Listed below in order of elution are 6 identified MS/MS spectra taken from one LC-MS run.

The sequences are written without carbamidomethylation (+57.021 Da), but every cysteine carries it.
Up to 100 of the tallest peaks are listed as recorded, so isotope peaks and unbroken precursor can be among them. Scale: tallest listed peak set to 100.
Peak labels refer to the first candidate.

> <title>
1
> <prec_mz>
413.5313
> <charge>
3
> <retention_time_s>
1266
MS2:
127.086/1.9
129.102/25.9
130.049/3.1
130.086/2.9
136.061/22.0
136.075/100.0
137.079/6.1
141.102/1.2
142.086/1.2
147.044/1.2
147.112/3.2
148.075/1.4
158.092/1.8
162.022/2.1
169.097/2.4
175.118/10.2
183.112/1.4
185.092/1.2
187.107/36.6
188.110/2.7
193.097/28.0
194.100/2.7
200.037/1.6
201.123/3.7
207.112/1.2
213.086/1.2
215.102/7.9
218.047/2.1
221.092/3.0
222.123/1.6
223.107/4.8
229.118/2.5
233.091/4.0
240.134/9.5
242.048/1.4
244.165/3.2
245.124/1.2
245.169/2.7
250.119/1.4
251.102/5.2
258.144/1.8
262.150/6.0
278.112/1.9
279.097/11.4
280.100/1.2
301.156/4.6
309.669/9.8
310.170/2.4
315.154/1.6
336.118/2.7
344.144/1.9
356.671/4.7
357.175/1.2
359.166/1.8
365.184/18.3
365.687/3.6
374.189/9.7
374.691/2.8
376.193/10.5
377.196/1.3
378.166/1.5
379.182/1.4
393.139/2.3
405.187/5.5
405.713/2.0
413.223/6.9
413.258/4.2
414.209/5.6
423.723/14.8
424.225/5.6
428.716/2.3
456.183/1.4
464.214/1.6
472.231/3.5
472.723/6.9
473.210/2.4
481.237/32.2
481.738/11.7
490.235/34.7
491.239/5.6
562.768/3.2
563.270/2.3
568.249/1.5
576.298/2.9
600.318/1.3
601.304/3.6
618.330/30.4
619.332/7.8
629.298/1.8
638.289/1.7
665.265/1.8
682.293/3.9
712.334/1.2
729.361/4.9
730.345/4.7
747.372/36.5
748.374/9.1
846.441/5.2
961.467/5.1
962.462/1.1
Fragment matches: 175.118 (y1 +R); 262.150 (y2 +S); 376.193 (y3 +N); 490.235 (y4 +N); 618.330 (y5 +K); 309.669 (y5²⁺); 747.372 (y6 +E); 374.189 (y6²⁺); 846.441 (y7 +V); 423.723 (y7²⁺); 961.467 (y8 +D); 481.237 (y8²⁺); 562.768 (y9²⁺ +Y); 278.112 (b3 +GGY); 393.139 (b4 +D); 158.092 (y1-NH3); 245.124 (y2-NH3); 359.166 (y3-NH3); 473.210 (y4-NH3); 600.318 (y5-H2O); 601.304 (y5-NH3); 301.156 (y5-NH3²⁺); 729.361 (y6-H2O); 730.345 (y6-NH3); 365.184 (y6-H2O²⁺); 472.723 (y8-NH3²⁺); 250.119 (a3); 187.107 (DV-CO internal); 193.097 (GY-CO internal); 201.123 (VE-CO internal); 215.102 (DV internal); 221.092 (GY internal); 229.118 (VE internal); 240.134 (EK-H2O internal); 251.102 (YD-CO internal); 258.144 (EK internal); 279.097 (YD internal); 336.118 (GYD internal); 344.144 (DVE internal); 378.166 (YDV internal); 136.075 (imm(Y)); 137.079 (imm(Y) iso1); 188.110 (DV-CO internal iso1); 194.100 (GY-CO internal iso1); 280.100 (YD internal iso1); 310.170 (y5²⁺ iso1); 365.687 (y6-H2O²⁺ iso1); 374.691 (y6²⁺ iso1); 377.196 (y3 iso1); 424.225 (y7²⁺ iso1); 481.738 (y8²⁺ iso1); 491.239 (y4 iso1); 563.270 (y9²⁺ iso1); 619.332 (y5 iso1); 748.374 (y6 iso1)
Match: GGYDVEKNNSR, probability 99%
PTMs: none | Chemical formula: C50H79N17O20 | Intensity explained: 78% | Species: Homo sapiens | Neutral mass: 1237.572 Da

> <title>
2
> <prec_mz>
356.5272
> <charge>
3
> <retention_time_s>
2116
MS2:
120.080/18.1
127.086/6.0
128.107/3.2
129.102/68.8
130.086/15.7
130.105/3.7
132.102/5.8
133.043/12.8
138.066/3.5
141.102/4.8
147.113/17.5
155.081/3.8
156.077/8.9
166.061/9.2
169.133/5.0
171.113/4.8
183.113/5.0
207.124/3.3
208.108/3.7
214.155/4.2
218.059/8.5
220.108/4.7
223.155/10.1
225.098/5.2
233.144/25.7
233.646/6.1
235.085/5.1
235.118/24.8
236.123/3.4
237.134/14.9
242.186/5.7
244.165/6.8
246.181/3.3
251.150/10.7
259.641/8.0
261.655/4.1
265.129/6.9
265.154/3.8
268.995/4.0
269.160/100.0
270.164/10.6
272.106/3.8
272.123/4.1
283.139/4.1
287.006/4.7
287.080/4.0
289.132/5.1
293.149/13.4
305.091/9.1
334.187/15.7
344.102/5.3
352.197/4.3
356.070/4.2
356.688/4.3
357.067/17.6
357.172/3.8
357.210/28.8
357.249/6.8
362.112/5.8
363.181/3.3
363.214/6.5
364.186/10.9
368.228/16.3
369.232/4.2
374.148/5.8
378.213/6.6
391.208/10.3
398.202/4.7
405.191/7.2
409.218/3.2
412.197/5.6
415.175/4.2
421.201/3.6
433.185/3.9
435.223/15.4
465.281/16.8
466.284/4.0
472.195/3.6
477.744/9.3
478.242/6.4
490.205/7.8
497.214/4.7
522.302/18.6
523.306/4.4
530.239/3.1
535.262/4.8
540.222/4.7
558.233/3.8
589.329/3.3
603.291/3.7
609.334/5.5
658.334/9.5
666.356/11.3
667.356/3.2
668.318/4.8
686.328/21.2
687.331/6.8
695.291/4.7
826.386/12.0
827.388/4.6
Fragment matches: 132.102 (y1 +I); 269.160 (y2 +H); 368.228 (y3 +V); 465.281 (y4 +P); 233.144 (y4²⁺); 522.302 (y5 +G); 261.655 (y5²⁺); 609.334 (y6 +S); 666.356 (y7 +G); 826.386 (y8 +C); 477.744 (y9²⁺ +K); 242.186 (b2 +LK); 603.291 (b6); 251.150 (y2-H2O); 391.208 (b8-H2O²⁺); 287.080 (CGS-H2O internal); 305.091 (CGS internal); 334.187 (PVH internal); 362.112 (CGSG internal); 433.185 (KCGS internal); 133.043 (imm(C(cam))); 233.646 (y4²⁺ iso1); 270.164 (y2 iso1); 369.232 (y3 iso1); 466.284 (y4 iso1); 478.242 (y9²⁺ iso1); 523.306 (y5 iso1); 667.356 (y7 iso1); 827.388 (y8 iso1)
Match: LKCGSGPVHI, probability 99%
PTMs: only the fixed ones | Chemical formula: C46H78N14O13S | Intensity explained: 38% | Species: Homo sapiens | Neutral mass: 1066.560 Da

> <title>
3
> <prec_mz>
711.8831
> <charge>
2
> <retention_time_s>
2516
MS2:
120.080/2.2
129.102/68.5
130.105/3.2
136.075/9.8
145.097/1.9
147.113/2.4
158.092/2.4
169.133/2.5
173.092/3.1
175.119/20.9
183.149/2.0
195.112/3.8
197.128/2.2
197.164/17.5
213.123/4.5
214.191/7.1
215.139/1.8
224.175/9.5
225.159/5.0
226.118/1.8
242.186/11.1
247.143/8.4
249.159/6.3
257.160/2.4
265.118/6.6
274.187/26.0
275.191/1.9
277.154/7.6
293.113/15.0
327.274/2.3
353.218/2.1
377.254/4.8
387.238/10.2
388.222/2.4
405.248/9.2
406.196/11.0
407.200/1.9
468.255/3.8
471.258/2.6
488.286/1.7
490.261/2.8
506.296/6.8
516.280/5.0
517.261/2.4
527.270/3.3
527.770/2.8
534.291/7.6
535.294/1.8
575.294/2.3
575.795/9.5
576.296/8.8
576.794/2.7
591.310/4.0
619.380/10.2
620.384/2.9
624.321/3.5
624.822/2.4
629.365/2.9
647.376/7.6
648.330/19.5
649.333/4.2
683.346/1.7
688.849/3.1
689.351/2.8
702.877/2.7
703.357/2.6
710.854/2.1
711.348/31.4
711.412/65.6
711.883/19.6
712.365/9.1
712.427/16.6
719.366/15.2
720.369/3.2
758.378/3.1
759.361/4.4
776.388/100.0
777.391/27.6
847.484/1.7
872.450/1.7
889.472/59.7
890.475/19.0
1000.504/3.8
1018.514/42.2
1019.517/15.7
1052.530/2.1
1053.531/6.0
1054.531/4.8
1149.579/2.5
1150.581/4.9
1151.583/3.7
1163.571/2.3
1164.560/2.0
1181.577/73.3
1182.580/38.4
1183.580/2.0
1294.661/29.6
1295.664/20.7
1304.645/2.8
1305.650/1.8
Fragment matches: 175.119 (y1 +R); 274.187 (y2 +V); 490.261 (y4 +SE); 591.310 (y5 +T); 648.330 (y6 +G); 719.366 (y7 +A); 776.388 (y8 +G); 889.472 (y9 +I); 1018.514 (y10 +E); 1181.577 (y11 +Y); 1294.661 (y12 +L); 242.186 (b2 +KL); 405.248 (b3 +Y); 534.291 (b4 +E); 647.376 (b5 +I); 388.222 (b7²⁺ +GA); 1149.579 (b11); 575.294 (b11²⁺); 158.092 (y1-NH3); 257.160 (y2-NH3); 758.378 (y8-H2O); 759.361 (y8-NH3); 872.450 (y9-NH3); 1000.504 (y10-H2O); 1163.571 (y11-H2O); 224.175 (b2-H2O); 225.159 (b2-NH3); 387.238 (b3-H2O); 516.280 (b4-H2O); 517.261 (b4-NH3); 629.365 (b5-H2O); 214.191 (a2); 377.254 (a3); 506.296 (a4); 619.380 (a5); 702.877 (precursor-H2O²⁺); 711.883 (precursor²⁺); 249.159 (LY-CO internal); 265.118 (YE-CO internal); 277.154 (LY internal); 293.113 (YE internal); 406.196 (LYE internal); 136.075 (imm(Y)); 275.191 (y2 iso1); 407.200 (LYE internal iso1); 535.294 (b4 iso1); 620.384 (a5 iso1); 649.333 (y6 iso1); 720.369 (y7 iso1); 777.391 (y8 iso1); 890.475 (y9 iso1); 1019.517 (y10 iso1); 1182.580 (y11 iso1); 1183.580 (y11 iso2); 1295.664 (y12 iso1)
Match: KLYEIGAGTSEVR, probability 99%
PTMs: none | Chemical formula: C62H103N17O21 | Intensity explained: 69% | Species: Homo sapiens | Neutral mass: 1421.752 Da

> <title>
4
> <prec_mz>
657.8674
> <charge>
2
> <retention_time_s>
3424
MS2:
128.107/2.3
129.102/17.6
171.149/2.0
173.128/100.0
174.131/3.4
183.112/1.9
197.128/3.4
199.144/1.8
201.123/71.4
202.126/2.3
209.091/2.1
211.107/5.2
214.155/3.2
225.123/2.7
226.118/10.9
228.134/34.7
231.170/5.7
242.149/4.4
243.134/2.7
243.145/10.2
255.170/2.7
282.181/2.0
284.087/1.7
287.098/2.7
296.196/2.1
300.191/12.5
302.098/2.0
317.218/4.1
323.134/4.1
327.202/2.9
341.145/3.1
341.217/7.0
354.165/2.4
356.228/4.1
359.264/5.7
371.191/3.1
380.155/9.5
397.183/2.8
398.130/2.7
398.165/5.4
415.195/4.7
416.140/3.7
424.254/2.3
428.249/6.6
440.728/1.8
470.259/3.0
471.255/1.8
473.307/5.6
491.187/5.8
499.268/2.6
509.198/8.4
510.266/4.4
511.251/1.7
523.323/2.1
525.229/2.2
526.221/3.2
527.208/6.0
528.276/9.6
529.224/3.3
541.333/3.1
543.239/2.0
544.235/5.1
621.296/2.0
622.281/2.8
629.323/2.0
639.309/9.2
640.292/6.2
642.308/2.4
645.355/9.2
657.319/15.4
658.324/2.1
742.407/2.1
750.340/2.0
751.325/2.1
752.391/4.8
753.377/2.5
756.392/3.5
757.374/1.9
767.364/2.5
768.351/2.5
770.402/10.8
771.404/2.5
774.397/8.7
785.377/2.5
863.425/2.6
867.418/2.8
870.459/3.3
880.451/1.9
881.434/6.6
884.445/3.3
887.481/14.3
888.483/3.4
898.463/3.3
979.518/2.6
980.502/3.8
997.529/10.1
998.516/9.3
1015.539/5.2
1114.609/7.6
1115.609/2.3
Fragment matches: 231.170 (y2 +LV); 359.264 (y3 +K); 473.307 (y4 +N); 645.355 (y6 +GD); 774.397 (y7 +E); 887.481 (y8 +L); 1015.539 (y9 +Q); 1114.609 (y10 +V); 201.123 (b2 +TV); 300.191 (b3 +V); 428.249 (b4 +Q); 541.333 (b5 +L); 756.392 (y7-H2O); 757.374 (y7-NH3); 870.459 (y8-NH3); 997.529 (y9-H2O); 998.516 (y9-NH3); 499.268 (y9-H2O²⁺); 183.112 (b2-H2O); 282.181 (b3-H2O); 523.323 (b5-H2O); 173.128 (a2); 171.149 (VV-CO internal); 199.144 (VV internal); 214.155 (QL-CO internal); 225.123 (LE-H2O internal); 228.134 (VQ internal); 242.149 (QL internal); 243.134 (LE internal); 243.145 (NK internal); 284.087 (EGD-H2O internal); 287.098 (GDN internal); 302.098 (EGD internal); 327.202 (VVQ internal); 341.217 (VQL internal); 356.228 (NKL internal); 371.191 (QLE internal); 415.195 (GDNK internal); 416.140 (EGDN internal); 470.259 (VQLE internal); 471.255 (DNKL internal); 174.131 (a2 iso1); 202.126 (b2 iso1); 888.483 (y8 iso1); 1115.609 (y10 iso1)
Match: TVVQLEGDNKLV, probability 99%
PTMs: none | Chemical formula: C57H99N15O20 | Intensity explained: 63% | Species: Homo sapiens | Neutral mass: 1313.720 Da

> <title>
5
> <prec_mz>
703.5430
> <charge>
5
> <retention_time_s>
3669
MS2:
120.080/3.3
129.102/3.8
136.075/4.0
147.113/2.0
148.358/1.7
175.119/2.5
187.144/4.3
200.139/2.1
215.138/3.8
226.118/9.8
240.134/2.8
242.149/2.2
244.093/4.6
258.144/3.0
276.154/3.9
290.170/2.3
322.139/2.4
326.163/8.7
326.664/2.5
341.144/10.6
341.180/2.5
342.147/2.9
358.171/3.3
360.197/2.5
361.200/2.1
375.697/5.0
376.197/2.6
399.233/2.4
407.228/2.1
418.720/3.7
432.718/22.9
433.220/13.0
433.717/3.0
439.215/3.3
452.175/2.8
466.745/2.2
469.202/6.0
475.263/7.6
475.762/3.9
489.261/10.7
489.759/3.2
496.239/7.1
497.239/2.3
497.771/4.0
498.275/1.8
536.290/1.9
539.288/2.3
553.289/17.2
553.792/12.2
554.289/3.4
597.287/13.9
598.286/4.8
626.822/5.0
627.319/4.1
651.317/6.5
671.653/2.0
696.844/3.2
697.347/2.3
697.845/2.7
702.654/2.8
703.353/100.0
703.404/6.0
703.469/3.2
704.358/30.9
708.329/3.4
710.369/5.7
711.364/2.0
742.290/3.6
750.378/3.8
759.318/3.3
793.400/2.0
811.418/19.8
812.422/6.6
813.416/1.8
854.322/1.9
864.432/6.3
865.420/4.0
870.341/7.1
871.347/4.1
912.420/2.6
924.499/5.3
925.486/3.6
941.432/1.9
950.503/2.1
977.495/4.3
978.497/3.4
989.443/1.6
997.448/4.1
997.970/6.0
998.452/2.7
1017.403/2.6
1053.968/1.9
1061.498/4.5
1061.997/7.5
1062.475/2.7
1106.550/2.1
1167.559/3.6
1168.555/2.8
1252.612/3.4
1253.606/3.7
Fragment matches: 147.113 (y1 +K); 276.154 (y2 +E); 439.215 (y3 +Y); 496.239 (y4 +G); 597.287 (y5 +T); 710.369 (y6 +I); 811.418 (y7 +T); 924.499 (y8 +I); 696.844 (y12²⁺); 399.233 (b3 +RLE); 536.290 (b4 +H); 651.317 (b5 +D); 326.163 (b5²⁺); 750.378 (b6 +V); 375.697 (b6²⁺); 864.432 (b7 +N); 432.718 (b7²⁺); 489.261 (b8²⁺ +I); 553.289 (b9²⁺ +Q); 626.822 (b10²⁺ +F); 1061.498 (b18²⁺); 129.102 (y1-H2O); 258.144 (y2-H2O); 793.400 (y7-H2O); 187.144 (IT-CO internal); 215.138 (IT internal); 226.118 (QP internal); 242.149 (IQ internal); 244.093 (QD internal); 322.139 (TGY internal); 341.144 (PQD internal); 341.180 (PDK internal); 469.202 (QPQD internal); 120.080 (imm(F)); 136.075 (imm(Y)); 326.664 (b5²⁺ iso1); 342.147 (PQD internal iso1); 376.197 (b6²⁺ iso1); 433.220 (b7²⁺ iso1); 433.717 (b7²⁺ iso2); 489.759 (b8²⁺ iso1); 497.239 (y4 iso1); 553.792 (b9²⁺ iso1); 554.289 (b9²⁺ iso2); 598.286 (y5 iso1); 627.319 (b10²⁺ iso1); 697.347 (y12²⁺ iso1); 697.845 (y12²⁺ iso2); 812.422 (y7 iso1); 1061.997 (b18²⁺ iso1)
Match: RLEHDVNIQFPDKDDGNQPQDQITITGYEK, probability 99%
PTMs: none | Chemical formula: C151H233N43O54 | Intensity explained: 51% | Species: Homo sapiens | Neutral mass: 3512.679 Da

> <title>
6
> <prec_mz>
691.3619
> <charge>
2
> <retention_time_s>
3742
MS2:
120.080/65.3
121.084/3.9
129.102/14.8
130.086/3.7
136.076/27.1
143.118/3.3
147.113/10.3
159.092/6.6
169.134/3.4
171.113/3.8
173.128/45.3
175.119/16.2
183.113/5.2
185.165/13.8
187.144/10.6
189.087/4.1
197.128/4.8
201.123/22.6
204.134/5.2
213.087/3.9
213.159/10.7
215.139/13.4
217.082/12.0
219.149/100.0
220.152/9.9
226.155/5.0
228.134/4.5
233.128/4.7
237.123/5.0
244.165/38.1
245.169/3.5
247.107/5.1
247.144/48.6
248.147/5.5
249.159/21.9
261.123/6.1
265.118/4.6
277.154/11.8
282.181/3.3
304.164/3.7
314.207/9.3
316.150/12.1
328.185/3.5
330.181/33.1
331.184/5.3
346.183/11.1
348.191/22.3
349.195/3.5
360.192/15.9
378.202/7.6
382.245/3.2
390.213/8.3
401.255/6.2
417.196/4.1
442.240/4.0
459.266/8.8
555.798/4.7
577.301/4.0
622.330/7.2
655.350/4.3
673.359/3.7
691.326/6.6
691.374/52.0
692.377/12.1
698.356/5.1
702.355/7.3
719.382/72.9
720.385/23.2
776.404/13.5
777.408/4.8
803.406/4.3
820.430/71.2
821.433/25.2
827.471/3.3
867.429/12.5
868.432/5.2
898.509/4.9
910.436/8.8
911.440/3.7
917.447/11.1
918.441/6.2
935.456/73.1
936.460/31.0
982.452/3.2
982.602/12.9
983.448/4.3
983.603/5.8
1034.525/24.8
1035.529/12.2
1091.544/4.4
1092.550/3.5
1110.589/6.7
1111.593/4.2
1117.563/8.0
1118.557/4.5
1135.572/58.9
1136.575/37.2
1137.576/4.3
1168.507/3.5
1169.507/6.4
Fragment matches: 175.119 (y1 +R); 346.183 (y3 +GN); 459.266 (y4 +L); 622.330 (y5 +Y); 719.382 (y6 +P); 360.192 (y6²⁺); 820.430 (y7 +T); 935.456 (y8 +D); 1034.525 (y9 +V); 1135.572 (y10 +T); 247.144 (b2 +FV); 348.191 (b3 +T); 442.240 (y4-NH3); 702.355 (y6-NH3); 803.406 (y7-NH3); 917.447 (y8-H2O); 1117.563 (y10-H2O); 330.181 (b3-H2O); 219.149 (a2); 143.118 (LG-CO internal); 171.113 (LG internal); 173.128 (VT-CO internal); 183.113 (VT-H2O internal); 189.087 (DT-CO internal); 201.123 (VT internal); 217.082 (DT internal); 233.128 (PY-CO internal); 249.159 (YL-CO internal); 261.123 (PY internal); 277.154 (YL internal); 316.150 (TVD internal); 417.196 (TVDT internal); 120.080 (imm(F)); 136.076 (imm(Y)); 121.084 (imm(F) iso1); 220.152 (a2 iso1); 248.147 (b2 iso1); 331.184 (b3-H2O iso1); 349.195 (b3 iso1); 720.385 (y6 iso1); 821.433 (y7 iso1); 936.460 (y8 iso1); 1035.529 (y9 iso1); 1118.557 (y10-H2O iso1); 1136.575 (y10 iso1); 1137.576 (y10 iso2)
Match: FVTVDTPYLGNR, probability 99%
PTMs: none | Chemical formula: C63H96N16O19 | Intensity explained: 71% | Species: Homo sapiens | Neutral mass: 1380.709 Da

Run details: Source species: Homo sapiens. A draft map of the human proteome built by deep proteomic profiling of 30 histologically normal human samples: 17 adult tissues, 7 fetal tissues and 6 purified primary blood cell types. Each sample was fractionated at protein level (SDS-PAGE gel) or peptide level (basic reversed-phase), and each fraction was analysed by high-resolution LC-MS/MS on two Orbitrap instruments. Conditions of this sample: clinical group: histologically normal; time: fetal; material: liver; extract: basic reversed-phase peptide fractionation; method: basic reversed-phase fractionation, LTQ Orbitrap Elite; fraction: 20. Fragmentation | HCD.